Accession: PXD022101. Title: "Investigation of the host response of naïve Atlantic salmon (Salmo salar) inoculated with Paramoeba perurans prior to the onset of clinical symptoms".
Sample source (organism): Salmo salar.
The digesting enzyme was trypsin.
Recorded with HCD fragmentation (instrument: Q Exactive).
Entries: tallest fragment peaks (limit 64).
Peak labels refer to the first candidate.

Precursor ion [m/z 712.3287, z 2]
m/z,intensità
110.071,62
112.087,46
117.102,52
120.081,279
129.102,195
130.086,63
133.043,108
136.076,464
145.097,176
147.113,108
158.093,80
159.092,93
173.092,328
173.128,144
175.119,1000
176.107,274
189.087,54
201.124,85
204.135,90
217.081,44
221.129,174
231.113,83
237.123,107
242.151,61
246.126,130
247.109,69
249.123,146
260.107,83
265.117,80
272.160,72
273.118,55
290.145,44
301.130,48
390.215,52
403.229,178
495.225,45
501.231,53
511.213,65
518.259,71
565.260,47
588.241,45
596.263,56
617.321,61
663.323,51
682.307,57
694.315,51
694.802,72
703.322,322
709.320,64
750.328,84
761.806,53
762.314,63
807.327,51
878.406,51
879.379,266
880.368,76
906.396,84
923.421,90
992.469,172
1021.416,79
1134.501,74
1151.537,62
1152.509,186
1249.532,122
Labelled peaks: 175.119: y1; 565.260: y4; 750.328: y6; 879.379: y7; 992.469: y8; 1152.509: y9; 173.092: b2; 272.160: b3; 1249.532: b11; 158.093: y1-NH3; 1134.501: y9-H2O; 145.097: a2; 703.322: parent-H2O^2+; 112.087: Imm-R-NH3; 133.043: Imm-C(cam)
Leading candidate: TAVC[Carbamidomethyl]IENAC[Carbamidomethyl]MVR
Confidence in the match: high
Modifications: carbamidomethylation on C4 and carbamidomethylation on C9; Molecular formula: C56H98N18O19S3; Calculated monoisotopic mass: 1422.6418 Da; Intensity explained: 40%; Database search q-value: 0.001